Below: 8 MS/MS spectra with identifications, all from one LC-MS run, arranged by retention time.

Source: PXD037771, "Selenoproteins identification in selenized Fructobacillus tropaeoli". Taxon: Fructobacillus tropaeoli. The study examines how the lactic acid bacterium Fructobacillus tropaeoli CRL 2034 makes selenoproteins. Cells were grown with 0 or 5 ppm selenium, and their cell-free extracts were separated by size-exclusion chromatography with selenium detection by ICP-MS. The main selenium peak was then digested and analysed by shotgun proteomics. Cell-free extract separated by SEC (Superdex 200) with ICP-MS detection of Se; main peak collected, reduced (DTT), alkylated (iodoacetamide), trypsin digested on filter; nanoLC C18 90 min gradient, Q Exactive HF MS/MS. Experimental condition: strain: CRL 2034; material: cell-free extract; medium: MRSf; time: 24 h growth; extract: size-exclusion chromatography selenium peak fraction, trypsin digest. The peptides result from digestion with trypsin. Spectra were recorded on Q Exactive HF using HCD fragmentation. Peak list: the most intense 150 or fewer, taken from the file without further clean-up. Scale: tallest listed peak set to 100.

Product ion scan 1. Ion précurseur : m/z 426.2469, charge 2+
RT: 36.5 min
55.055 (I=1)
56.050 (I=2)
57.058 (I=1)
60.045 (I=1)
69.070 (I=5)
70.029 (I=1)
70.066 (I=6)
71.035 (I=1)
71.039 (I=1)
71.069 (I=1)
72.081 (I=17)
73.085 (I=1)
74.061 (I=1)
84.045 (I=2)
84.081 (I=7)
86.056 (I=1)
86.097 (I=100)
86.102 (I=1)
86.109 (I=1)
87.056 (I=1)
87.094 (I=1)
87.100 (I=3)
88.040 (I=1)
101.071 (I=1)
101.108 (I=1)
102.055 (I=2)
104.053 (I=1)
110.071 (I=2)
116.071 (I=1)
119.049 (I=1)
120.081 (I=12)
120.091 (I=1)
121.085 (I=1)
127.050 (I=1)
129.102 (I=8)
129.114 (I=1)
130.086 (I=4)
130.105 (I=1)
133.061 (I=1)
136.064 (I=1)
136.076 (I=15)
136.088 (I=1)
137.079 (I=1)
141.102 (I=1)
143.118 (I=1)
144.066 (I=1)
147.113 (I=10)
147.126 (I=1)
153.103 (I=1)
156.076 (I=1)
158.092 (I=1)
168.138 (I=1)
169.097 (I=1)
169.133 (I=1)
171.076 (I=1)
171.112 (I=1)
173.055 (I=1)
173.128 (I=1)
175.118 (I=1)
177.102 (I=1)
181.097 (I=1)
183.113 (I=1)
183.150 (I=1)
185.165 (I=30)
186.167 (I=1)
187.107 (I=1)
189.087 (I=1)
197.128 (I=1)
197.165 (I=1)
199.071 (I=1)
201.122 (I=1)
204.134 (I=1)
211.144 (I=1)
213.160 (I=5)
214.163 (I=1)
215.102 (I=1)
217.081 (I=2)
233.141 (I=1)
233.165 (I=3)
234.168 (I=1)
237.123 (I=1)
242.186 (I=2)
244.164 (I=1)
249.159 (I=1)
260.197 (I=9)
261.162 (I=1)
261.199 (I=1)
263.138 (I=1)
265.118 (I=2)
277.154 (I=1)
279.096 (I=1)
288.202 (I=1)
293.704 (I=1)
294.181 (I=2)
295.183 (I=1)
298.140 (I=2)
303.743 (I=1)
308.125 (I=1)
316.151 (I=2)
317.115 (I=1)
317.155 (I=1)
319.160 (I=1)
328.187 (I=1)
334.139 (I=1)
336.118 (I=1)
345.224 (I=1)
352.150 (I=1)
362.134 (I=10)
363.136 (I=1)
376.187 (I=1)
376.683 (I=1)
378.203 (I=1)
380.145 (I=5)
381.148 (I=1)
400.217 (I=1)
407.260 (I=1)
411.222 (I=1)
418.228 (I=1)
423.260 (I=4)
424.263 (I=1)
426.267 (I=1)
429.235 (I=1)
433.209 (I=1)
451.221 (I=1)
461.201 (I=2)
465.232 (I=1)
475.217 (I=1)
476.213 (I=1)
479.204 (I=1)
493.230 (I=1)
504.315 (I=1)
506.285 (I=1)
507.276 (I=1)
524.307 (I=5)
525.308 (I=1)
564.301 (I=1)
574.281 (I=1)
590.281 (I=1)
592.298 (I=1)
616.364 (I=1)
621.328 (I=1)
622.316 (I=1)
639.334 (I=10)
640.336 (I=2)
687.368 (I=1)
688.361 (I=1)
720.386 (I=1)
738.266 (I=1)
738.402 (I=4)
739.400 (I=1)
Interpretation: IVDTYLK
Estimated probability: 0.99
Peak identities: [(72.081, "imm V"), (73.085, "imm V isotope"), (74.061, "imm T"), (84.081, "imm K-NH3"), (86.097, "imm L/I"), (88.040, "imm D"), (101.108, "imm K"), (129.102, "y1-H2O"), (130.086, "y1-NH3"), (130.105, "y1-H2O isotope"), (136.076, "imm Y"), (137.079, "imm Y isotope"), (147.113, "y1"), (185.165, "a2"), (186.167, "a2 isotope"), (187.107, "internal VD-CO"), (189.087, "internal DT-CO"), (199.071, "internal DT-H2O"), (213.160, "b2"), (214.163, "b2 isotope"), (215.102, "internal VD"), (217.081, "internal DT"), (237.123, "internal TY-CO"), (242.186, "y2-H2O"), (249.159, "internal YL-CO"), (260.197, "y2"), (261.199, "y2 isotope"), (265.118, "internal TY"), (277.154, "internal YL"), (298.140, "internal VDT-H2O"), (316.151, "internal VDT"), (317.155, "internal VDT isotope"), (328.187, "b3"), (362.134, "internal DTY-H2O"), (363.136, "internal DTY-H2O isotope"), (378.203, "internal TYL"), (380.145, "internal DTY"), (381.148, "internal DTY isotope"), (411.222, "b4-H2O"), (423.260, "y3"), (424.263, "y3 isotope"), (429.235, "b4"), (493.230, "internal DTYL"), (507.276, "y4-NH3"), (524.307, "y4"), (525.308, "y4 isotope"), (564.301, "a5"), (574.281, "b5-H2O"), (592.298, "b5"), (621.328, "y5-H2O"), (639.334, "y5"), (640.336, "y5 isotope"), (687.368, "b6-H2O"), (720.386, "y6-H2O"), (738.402, "y6"), (739.400, "y6 isotope")]

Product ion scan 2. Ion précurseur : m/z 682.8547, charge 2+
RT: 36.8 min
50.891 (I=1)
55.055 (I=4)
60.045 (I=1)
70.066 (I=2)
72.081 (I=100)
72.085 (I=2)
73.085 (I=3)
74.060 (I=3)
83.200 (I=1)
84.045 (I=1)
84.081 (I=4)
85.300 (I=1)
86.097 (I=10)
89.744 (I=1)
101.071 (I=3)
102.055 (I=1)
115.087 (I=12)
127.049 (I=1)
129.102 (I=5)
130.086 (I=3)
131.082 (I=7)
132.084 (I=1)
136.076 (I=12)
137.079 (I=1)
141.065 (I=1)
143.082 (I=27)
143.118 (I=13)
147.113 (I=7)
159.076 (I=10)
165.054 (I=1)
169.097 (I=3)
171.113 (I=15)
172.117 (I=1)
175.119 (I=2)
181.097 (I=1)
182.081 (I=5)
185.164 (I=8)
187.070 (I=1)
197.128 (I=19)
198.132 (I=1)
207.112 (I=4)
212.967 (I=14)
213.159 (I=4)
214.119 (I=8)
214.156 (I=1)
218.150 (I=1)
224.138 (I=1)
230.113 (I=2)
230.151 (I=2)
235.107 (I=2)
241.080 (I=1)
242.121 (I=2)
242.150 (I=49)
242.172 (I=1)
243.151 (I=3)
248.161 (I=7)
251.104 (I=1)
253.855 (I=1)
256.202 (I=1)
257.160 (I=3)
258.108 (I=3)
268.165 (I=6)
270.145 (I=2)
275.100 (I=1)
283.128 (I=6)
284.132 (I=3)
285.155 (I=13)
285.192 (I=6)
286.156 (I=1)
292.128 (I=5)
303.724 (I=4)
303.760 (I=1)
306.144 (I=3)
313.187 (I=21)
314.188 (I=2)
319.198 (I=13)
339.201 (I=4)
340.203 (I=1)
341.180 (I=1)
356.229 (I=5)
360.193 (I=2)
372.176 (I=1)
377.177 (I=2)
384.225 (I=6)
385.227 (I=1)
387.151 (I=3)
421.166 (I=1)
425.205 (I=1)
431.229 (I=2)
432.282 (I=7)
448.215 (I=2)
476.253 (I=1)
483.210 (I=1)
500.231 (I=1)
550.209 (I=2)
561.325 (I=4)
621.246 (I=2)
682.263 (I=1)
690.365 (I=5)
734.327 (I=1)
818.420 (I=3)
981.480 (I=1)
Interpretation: AAVAAYQEEIATK
Estimated probability: 0.99
Peak identities: [(72.081, "imm V"), (73.085, "imm V isotope"), (74.060, "imm T"), (84.045, "imm E-H2O"), (84.081, "imm K-NH3"), (86.097, "imm L/I"), (101.071, "imm Q"), (102.055, "imm E"), (115.087, "a2"), (129.102, "y1-H2O"), (130.086, "y1-NH3"), (136.076, "imm Y"), (137.079, "imm Y isotope"), (143.082, "b2"), (143.118, "internal AV-CO"), (147.113, "y1"), (171.113, "internal AV"), (172.117, "internal AV isotope"), (207.112, "internal AY-CO"), (214.156, "a3"), (224.138, "b3-H2O"), (230.113, "internal QE-CO"), (230.151, "y2-H2O"), (235.107, "internal AY"), (242.150, "b3"), (243.151, "b3 isotope"), (248.161, "y2"), (258.108, "internal QE"), (285.192, "a4"), (292.128, "internal YQ"), (306.144, "internal AAY"), (313.187, "b4"), (314.188, "b4 isotope"), (319.198, "y3"), (356.229, "a5"), (372.176, "internal EEI"), (384.225, "b5"), (385.227, "b5 isotope"), (387.151, "internal QEE"), (432.282, "y4"), (561.325, "y5"), (690.365, "y6"), (818.420, "y7"), (981.480, "y8")]

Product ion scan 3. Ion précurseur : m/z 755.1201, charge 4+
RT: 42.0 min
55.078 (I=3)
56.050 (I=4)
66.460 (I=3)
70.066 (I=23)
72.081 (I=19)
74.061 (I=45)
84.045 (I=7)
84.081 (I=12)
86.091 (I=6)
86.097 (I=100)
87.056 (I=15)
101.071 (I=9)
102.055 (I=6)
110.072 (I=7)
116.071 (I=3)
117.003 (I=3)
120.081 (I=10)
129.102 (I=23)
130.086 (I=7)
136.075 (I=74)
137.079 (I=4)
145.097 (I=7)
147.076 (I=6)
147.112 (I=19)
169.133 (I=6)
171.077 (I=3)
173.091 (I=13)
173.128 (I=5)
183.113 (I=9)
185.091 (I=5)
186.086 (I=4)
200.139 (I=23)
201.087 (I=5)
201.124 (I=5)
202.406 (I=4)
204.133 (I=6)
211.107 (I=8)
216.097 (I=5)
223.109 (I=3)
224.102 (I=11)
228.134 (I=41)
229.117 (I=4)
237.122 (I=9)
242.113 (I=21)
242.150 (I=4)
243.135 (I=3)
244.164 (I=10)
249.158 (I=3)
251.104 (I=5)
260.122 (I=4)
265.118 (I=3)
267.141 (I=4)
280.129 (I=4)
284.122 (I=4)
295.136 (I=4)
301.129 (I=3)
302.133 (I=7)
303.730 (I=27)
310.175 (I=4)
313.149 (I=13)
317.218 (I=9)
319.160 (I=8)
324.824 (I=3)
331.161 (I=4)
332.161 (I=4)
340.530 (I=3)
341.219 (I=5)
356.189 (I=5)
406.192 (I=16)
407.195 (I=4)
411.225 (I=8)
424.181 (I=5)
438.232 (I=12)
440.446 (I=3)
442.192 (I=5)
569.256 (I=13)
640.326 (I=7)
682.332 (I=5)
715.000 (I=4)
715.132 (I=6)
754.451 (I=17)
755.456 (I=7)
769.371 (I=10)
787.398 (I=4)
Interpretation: LNLQNPHDVKPVNGGDTNATYSLYSGDK
Estimated probability: 0.90
Peak identities: [(70.066, "imm P"), (72.081, "imm V"), (74.061, "y1(2+)"), (84.045, "imm Q-NH3"), (84.081, "imm K-NH3"), (86.097, "imm L/I"), (87.056, "imm N"), (101.071, "imm Q"), (110.072, "imm H"), (129.102, "y1-H2O"), (130.086, "y1-NH3"), (136.075, "imm Y"), (137.079, "imm Y isotope"), (145.097, "internal AT-CO"), (147.112, "y1"), (173.091, "internal AT"), (173.128, "internal SL-CO"), (183.113, "internal SL-H2O"), (186.086, "internal NA"), (200.139, "a2"), (201.124, "internal SL"), (211.107, "b2-NH3"), (216.097, "internal TN"), (223.109, "internal YS-CO"), (228.134, "b2"), (237.122, "internal TY-CO"), (242.150, "internal LQ"), (251.104, "internal YS"), (265.118, "internal TY"), (302.133, "y3-NH3"), (319.160, "y3"), (341.219, "b3"), (356.189, "internal NLQ"), (406.192, "y4"), (407.195, "y4 isotope"), (569.256, "y5"), (769.371, "y7")]
Likely also present: GTTAETYFTQTYK/2 at m/z 755.86, with b3 260.122, y2 310.175, b4 331.161, y3 411.225, y5 640.326, y6 787.398

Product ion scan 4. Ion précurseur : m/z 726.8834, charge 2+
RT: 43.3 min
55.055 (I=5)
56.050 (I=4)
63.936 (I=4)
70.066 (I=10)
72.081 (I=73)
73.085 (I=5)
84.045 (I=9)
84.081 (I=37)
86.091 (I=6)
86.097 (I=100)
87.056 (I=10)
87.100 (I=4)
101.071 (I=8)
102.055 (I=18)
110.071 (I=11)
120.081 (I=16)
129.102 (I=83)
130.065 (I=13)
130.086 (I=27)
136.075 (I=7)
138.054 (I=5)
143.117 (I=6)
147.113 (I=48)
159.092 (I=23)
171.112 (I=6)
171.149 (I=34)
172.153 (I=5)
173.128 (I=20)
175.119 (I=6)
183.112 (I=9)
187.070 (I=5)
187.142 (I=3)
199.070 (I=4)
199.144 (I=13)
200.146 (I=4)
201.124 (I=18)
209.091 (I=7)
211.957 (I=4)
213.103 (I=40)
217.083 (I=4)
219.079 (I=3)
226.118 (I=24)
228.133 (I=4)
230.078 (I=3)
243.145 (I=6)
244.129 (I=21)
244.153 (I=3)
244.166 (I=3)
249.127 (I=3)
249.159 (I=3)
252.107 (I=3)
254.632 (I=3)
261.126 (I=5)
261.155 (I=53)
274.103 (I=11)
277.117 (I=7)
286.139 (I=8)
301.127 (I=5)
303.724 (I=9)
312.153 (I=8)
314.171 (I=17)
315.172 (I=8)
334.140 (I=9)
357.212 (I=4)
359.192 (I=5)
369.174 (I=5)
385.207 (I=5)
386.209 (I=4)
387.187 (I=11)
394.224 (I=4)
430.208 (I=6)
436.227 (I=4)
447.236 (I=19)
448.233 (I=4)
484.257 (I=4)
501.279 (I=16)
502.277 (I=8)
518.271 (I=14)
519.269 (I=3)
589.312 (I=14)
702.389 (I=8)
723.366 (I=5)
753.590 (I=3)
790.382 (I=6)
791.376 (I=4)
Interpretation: LSEGLNHLAAWNK
Estimated probability: 0.99
Peak identities: [(84.045, "imm E-H2O"), (84.081, "imm K-NH3"), (86.097, "imm L/I"), (87.056, "imm N"), (87.100, "imm L/I isotope"), (102.055, "imm E"), (110.071, "imm H"), (129.102, "y1-H2O"), (130.086, "y1-NH3"), (147.113, "y1"), (159.092, "imm W"), (173.128, "a2"), (183.112, "b2-H2O"), (201.124, "b2"), (243.145, "y2-H2O"), (244.129, "y2-NH3"), (261.155, "y2"), (274.103, "internal SEG"), (312.153, "b3-H2O"), (359.192, "a4"), (369.174, "b4-H2O"), (387.187, "b4"), (430.208, "y3-NH3"), (436.227, "internal NHLA"), (447.236, "y3"), (518.271, "y4"), (589.312, "y5"), (702.389, "y6")]

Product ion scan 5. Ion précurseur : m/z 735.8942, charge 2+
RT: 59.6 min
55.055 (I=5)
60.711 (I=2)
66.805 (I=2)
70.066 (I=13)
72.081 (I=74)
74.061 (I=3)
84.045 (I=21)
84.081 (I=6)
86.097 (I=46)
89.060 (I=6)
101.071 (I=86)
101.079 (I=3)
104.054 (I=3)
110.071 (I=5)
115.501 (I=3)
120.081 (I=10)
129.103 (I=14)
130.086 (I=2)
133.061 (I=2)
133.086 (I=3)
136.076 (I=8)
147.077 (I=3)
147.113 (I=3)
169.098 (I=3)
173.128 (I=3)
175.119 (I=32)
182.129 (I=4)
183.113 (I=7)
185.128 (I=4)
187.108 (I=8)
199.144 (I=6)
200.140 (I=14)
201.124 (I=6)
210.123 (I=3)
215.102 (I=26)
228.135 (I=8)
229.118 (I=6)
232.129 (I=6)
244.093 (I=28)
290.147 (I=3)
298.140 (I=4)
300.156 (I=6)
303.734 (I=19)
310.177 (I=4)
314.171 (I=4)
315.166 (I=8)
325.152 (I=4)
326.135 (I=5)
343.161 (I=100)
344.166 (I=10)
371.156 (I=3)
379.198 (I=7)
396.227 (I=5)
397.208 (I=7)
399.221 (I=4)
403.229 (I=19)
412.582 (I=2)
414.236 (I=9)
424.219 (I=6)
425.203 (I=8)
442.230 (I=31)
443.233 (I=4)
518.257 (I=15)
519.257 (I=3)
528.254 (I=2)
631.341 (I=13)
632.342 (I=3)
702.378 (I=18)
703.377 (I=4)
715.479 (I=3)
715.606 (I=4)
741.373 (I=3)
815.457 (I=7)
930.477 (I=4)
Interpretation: VDQVVDLAIDLDR
Estimated probability: 0.99
Peak identities: [(72.081, "imm V"), (84.045, "imm Q-NH3"), (86.097, "imm L/I"), (101.071, "imm Q"), (175.119, "y1"), (185.128, "internal LA"), (187.108, "a2"), (199.144, "internal VV"), (200.140, "internal QV-CO"), (201.124, "internal DL-CO"), (215.102, "b2"), (228.135, "internal QV"), (229.118, "internal DL"), (244.093, "internal DQ"), (290.147, "y2"), (300.156, "internal DLA"), (314.171, "internal VVD"), (315.166, "a3"), (325.152, "b3-H2O"), (326.135, "b3-NH3"), (343.161, "b3"), (344.166, "b3 isotope"), (399.221, "internal VDLA"), (403.229, "y3"), (414.236, "a4"), (424.219, "b4-H2O"), (425.203, "b4-NH3"), (442.230, "b4"), (443.233, "b4 isotope"), (518.257, "y4"), (519.257, "y4 isotope"), (631.341, "y5"), (632.342, "y5 isotope"), (702.378, "y6"), (703.377, "y6 isotope"), (815.457, "y7")]

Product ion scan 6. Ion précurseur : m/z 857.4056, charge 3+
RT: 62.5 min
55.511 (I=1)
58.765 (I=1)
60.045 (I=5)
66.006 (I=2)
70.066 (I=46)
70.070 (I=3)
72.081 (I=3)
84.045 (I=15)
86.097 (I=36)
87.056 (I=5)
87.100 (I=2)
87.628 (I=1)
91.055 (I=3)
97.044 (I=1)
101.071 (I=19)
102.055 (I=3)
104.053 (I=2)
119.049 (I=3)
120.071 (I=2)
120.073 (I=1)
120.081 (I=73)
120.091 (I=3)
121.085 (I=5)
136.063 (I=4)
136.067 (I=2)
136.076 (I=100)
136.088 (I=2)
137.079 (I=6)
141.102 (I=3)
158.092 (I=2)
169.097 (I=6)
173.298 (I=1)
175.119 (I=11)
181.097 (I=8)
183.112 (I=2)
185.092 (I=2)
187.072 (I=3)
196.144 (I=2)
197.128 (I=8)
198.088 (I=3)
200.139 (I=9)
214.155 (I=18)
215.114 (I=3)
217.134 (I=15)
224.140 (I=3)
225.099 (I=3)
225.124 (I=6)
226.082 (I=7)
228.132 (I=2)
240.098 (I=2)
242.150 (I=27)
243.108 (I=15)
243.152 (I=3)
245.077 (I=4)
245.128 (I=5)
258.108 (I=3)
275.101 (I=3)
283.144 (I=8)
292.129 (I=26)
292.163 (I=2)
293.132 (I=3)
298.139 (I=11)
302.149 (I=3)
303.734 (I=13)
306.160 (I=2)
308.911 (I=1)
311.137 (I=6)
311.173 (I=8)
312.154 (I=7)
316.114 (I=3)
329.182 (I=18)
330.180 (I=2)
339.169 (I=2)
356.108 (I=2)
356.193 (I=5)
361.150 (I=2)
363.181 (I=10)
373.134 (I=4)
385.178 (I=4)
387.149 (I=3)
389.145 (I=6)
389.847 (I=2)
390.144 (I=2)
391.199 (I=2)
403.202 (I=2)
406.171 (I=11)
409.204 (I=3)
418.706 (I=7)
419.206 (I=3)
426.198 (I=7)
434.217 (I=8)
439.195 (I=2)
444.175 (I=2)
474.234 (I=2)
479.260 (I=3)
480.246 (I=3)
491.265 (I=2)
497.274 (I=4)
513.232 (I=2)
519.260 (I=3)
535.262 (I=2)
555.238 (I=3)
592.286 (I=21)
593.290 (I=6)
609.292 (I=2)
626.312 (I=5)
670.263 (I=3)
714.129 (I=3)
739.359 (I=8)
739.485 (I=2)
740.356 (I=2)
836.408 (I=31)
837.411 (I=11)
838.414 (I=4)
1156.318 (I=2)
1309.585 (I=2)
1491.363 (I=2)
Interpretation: QLSPAEQEDAFYQNLPFGTAGMR
Estimated probability: 0.99
Peak identities: [(60.045, "imm S"), (70.066, "imm P"), (84.045, "imm E-H2O"), (86.097, "imm L/I"), (87.056, "imm N"), (87.100, "imm L/I isotope"), (101.071, "a1"), (102.055, "imm E"), (104.053, "imm M"), (120.081, "imm F"), (121.085, "imm F isotope"), (136.076, "imm Y"), (137.079, "imm Y isotope"), (141.102, "internal PA-CO"), (158.092, "y1-NH3"), (169.097, "internal PA"), (175.119, "y1"), (185.092, "internal SP"), (187.072, "internal DA"), (200.139, "internal NL-CO"), (214.155, "a2"), (215.114, "internal QN-CO"), (217.134, "internal PF-CO"), (224.140, "b2-H2O"), (225.124, "b2-NH3"), (228.132, "internal NL"), (240.098, "internal EQ-H2O"), (242.150, "b2"), (243.108, "internal QN"), (243.152, "b2 isotope"), (245.077, "internal ED"), (245.128, "internal PF"), (258.108, "internal EQ"), (283.144, "internal FY-CO"), (292.129, "internal YQ"), (293.132, "internal YQ isotope"), (298.139, "internal PAE"), (302.149, "internal PFG"), (306.160, "y2"), (311.137, "internal FY"), (311.173, "b3-H2O"), (312.154, "b3-NH3"), (316.114, "internal EDA"), (329.182, "b3"), (356.193, "internal QNL"), (363.181, "y3"), (373.134, "internal QED"), (387.149, "internal EQE"), (406.171, "internal YQN"), (409.204, "b4-NH3"), (418.706, "y8(2+)"), (419.206, "y8(2+) isotope"), (426.198, "internal PAEQ"), (434.217, "y4"), (439.195, "internal FYQ"), (444.175, "internal QEDA"), (474.234, "internal PFGTA"), (479.260, "b5-H2O"), (480.246, "b5-NH3"), (497.274, "b5"), (535.262, "y5"), (555.238, "internal PAEQE"), (592.286, "y6"), (593.290, "y6 isotope"), (609.292, "b6-NH3"), (626.312, "b6"), (670.263, "internal PAEQED"), (739.359, "y7"), (740.356, "y7 isotope"), (836.408, "y8"), (837.411, "y8 isotope"), (838.414, "y8 2nd isotope")]

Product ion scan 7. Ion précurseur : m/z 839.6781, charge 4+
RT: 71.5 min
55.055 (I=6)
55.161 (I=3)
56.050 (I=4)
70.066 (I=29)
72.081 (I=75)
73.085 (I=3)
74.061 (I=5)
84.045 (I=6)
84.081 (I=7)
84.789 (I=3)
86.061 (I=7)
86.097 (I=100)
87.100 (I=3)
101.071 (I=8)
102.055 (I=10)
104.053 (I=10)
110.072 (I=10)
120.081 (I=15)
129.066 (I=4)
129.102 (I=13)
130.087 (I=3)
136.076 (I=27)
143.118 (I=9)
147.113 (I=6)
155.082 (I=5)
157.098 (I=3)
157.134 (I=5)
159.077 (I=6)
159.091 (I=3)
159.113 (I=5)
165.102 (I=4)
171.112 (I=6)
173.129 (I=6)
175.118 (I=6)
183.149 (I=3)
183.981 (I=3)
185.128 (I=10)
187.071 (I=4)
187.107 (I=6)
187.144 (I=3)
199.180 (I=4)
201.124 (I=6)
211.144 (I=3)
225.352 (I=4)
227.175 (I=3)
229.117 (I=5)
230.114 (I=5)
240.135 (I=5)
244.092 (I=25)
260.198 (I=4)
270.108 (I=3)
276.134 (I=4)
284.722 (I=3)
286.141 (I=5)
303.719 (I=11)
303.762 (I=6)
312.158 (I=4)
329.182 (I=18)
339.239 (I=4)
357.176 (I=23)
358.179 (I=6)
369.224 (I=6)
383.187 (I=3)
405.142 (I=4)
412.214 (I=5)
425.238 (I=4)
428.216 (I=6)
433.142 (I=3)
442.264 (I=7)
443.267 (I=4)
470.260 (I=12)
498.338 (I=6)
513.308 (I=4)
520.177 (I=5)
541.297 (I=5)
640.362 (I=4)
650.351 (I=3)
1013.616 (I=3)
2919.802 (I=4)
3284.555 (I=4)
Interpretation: AGDLIAVSGMEDISVGETVVDPAHHDELPLLR
Estimated probability: 0.90
Peak identities: [(70.066, "imm P"), (72.081, "imm V"), (73.085, "imm V isotope"), (74.061, "imm T"), (84.045, "imm E-H2O"), (86.097, "imm L/I"), (87.100, "imm L/I isotope"), (101.071, "a2"), (102.055, "imm E"), (104.053, "imm M"), (110.072, "imm H"), (129.066, "b2"), (129.102, "internal VG-CO"), (143.118, "internal AV-CO"), (157.098, "internal VG"), (157.134, "internal IA-CO"), (159.077, "internal GE-CO"), (159.113, "internal VS-CO"), (171.112, "internal AV"), (173.129, "internal IS-CO"), (175.118, "y1"), (183.149, "internal LP-CO"), (185.128, "internal IA"), (187.071, "internal GE"), (187.107, "internal VS"), (199.180, "internal LI-CO"), (201.124, "internal IS"), (211.144, "internal LP"), (227.175, "internal LI"), (229.117, "internal DL"), (244.092, "b3"), (286.141, "internal GDL"), (329.182, "a4"), (357.176, "b4"), (358.179, "b4 isotope"), (405.142, "internal SGME"), (442.264, "a5"), (470.260, "b5"), (498.338, "y4"), (541.297, "b6"), (640.362, "b7")]

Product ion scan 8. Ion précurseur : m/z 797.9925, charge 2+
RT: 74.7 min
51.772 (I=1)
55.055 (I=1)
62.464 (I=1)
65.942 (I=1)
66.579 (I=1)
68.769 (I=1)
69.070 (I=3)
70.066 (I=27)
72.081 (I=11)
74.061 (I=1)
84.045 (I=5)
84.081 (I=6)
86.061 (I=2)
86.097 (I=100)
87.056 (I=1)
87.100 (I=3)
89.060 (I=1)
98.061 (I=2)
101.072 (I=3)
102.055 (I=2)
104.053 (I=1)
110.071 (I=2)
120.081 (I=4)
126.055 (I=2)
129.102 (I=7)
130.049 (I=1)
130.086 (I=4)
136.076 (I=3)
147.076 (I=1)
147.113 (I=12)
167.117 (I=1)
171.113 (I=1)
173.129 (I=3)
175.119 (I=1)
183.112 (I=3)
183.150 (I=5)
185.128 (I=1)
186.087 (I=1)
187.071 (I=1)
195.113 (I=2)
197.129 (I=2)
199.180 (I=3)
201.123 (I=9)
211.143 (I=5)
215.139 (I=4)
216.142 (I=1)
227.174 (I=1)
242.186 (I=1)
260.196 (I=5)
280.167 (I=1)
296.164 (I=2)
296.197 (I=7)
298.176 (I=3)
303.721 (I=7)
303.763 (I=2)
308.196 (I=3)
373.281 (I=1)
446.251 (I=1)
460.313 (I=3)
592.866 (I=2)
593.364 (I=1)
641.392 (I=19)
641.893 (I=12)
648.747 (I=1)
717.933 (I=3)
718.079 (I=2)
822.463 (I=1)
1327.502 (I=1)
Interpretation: ISIPPLSNSLISLLK
Estimated probability: 0.99
Peak identities: [(70.066, "imm P"), (84.081, "imm K-NH3"), (86.097, "imm L/I"), (87.056, "imm N"), (87.100, "imm L/I isotope"), (129.102, "y1-H2O"), (130.086, "y1-NH3"), (147.113, "y1"), (167.117, "internal PP-CO"), (173.129, "a2"), (183.112, "b2-H2O"), (183.150, "internal IP-CO"), (195.113, "internal PP"), (199.180, "internal LI-CO"), (201.123, "b2"), (211.143, "internal IP"), (227.174, "internal LI"), (242.186, "y2-H2O"), (260.196, "y2"), (280.167, "internal SIP-H2O"), (296.197, "b3-H2O"), (298.176, "internal SIP"), (308.196, "internal IPP"), (373.281, "y3"), (460.313, "y4"), (592.866, "y11(2+)"), (593.364, "y11(2+) isotope"), (641.392, "y12(2+)"), (641.893, "y12(2+) isotope"), (822.463, "b8")]